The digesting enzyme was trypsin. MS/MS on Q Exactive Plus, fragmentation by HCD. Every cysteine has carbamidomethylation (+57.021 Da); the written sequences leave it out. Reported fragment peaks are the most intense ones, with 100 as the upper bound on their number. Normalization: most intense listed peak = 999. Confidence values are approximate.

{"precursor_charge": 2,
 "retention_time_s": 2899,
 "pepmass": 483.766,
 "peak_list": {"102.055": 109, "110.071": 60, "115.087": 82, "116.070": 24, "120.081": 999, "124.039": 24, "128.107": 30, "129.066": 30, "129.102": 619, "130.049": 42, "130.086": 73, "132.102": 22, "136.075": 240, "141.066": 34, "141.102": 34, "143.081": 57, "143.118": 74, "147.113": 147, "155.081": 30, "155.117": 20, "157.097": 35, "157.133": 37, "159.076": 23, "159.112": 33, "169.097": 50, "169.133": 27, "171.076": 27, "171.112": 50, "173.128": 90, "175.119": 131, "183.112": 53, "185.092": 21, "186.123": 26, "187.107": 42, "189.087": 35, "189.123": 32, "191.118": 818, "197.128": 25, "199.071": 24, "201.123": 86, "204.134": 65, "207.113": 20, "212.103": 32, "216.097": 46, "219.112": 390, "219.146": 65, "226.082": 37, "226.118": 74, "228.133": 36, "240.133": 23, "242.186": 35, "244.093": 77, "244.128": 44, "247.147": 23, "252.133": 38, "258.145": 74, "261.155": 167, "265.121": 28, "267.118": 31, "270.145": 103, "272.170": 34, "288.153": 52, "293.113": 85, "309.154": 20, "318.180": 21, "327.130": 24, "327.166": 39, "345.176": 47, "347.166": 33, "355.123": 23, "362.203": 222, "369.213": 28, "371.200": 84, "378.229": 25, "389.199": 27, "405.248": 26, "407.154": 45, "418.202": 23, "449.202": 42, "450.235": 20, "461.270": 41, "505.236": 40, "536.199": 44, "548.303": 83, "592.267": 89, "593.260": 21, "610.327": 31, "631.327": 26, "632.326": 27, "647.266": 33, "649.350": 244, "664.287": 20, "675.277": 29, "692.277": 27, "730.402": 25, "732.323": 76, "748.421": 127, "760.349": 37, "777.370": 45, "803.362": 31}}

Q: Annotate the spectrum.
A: 147.11: y1 | 261.16: y2 | 362.20: y3 | 461.27: y4 | 548.30: y5 | 649.35: y6 | 748.42: y7 | 219.11: b2 | 318.18: b3 | 129.10: y1-H2O | 130.09: y1-NH3 | 244.13: y2-NH3 | 345.18: y3-NH3 | 632.33: y6-NH3 | 730.40: y7-H2O | 191.12: a2 | 159.11: internal-SV-CO | 169.10: internal-SV-H2O | 171.08: internal-TS-H2O | 173.13: internal-VT-CO | 183.11: internal-VT-H2O | 187.11: internal-SV | 189.09: internal-TS | 201.12: internal-VT | 216.10: internal-TN | 270.15: internal-VTS-H2O | 288.15: internal-VTS | 120.08: Imm-F

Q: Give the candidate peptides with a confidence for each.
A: AFVTSVTNK
Certainty: 99%

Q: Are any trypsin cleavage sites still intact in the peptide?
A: Missed cleavages: none.

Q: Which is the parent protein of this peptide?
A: GDSL esterase/lipase 22 (GLL22, Q1H583), residues 180 to 188 (not unique: other genes encoding it, 6).

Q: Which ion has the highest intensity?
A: m/z 120.081 = Imm-F; the immonium ion of phenylalanine.

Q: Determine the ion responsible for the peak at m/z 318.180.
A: m/z 318.180 is b3: the first 3 residues (AFV), charge 1+.